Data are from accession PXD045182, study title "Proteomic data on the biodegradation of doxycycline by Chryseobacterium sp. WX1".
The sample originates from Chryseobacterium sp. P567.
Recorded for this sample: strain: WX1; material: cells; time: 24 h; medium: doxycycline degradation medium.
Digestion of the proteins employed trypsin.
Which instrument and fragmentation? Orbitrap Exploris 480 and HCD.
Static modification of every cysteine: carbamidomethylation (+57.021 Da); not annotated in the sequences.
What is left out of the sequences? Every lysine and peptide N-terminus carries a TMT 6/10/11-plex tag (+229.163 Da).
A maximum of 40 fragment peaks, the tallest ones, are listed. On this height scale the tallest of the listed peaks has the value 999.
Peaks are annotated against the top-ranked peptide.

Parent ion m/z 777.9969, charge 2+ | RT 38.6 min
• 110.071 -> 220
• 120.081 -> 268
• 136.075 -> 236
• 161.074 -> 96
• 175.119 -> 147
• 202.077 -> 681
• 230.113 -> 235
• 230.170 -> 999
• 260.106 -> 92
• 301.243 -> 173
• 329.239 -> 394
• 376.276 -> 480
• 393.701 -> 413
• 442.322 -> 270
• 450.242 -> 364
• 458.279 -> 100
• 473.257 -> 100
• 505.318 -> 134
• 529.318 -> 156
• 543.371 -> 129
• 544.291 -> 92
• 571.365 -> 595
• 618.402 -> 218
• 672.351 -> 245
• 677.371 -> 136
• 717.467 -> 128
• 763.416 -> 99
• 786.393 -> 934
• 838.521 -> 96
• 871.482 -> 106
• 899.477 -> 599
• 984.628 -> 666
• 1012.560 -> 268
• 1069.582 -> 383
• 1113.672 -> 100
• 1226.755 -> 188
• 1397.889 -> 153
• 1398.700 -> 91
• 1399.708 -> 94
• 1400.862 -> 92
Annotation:
ion	m/z
y1	376.28
y2	505.32
y3	618.40
y4	717.47
y7	984.63
y8	1113.67
y9	1226.76
b1	329.24
b2	442.32
b3	571.37
b6	838.52
a1	301.24
a3	543.37
whole tag	230.17
Suggested sequence: VLEPGIVLEK (prob. 99%)
Mods: only the fixed ones
Theoretical neutral mass: 1553.9798 Da
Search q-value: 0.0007
Observed mass: 1553.979 Da
Stretches of unproven order: P4-I6